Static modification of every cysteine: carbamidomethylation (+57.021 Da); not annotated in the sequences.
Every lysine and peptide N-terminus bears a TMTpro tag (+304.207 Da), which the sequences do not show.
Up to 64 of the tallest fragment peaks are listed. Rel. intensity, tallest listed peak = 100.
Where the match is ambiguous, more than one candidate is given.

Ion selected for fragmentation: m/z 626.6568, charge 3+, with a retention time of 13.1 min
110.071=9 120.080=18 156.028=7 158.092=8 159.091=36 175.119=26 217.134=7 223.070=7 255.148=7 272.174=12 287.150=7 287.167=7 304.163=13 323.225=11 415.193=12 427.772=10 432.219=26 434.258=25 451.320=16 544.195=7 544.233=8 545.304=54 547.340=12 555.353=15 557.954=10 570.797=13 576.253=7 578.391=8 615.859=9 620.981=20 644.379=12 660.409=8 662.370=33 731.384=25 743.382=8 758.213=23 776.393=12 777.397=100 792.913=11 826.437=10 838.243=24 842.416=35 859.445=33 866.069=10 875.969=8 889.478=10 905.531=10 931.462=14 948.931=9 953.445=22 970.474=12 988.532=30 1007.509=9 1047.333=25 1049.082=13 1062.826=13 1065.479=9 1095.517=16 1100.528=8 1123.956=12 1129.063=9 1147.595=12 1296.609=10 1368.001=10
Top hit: ELDDLEQWIQER (prob. 0.99)
Modified residues: only the fixed ones
Theoretical neutral mass: 1876.9491 Da
Explained intensity: 47%
Bond coverage: 10 of 11
Source protein: Spectrin beta chain, non-erythrocytic 2 (SPTBN2, O15020)
Protein positions: 1702-1713
Protein's organism: Homo sapiens
Identified fragments: 158.092 y1-NH3 | 159.091 imm. W | 175.119 y1 | 304.163 y2 | 415.193 y3-NH3 | 432.219 y3 | 434.258 b1 | 545.304 y4 | 547.340 b2 | 620.981 precursor-NH3^3+ | 662.370 b3 | 731.384 y5 | 777.397 b4 | 842.416 y6-NH3 | 859.445 y6 | 970.474 y7-H2O | 1147.595 b7

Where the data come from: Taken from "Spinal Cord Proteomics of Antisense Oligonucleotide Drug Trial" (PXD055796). Sample organism: Homo sapiens. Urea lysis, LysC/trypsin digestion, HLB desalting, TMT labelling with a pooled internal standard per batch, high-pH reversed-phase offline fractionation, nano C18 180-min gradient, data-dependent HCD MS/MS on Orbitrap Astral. Enzymatic digestion was performed using trypsin. The fragmentation method was HCD, and the measurements were made on Orbitrap Astral.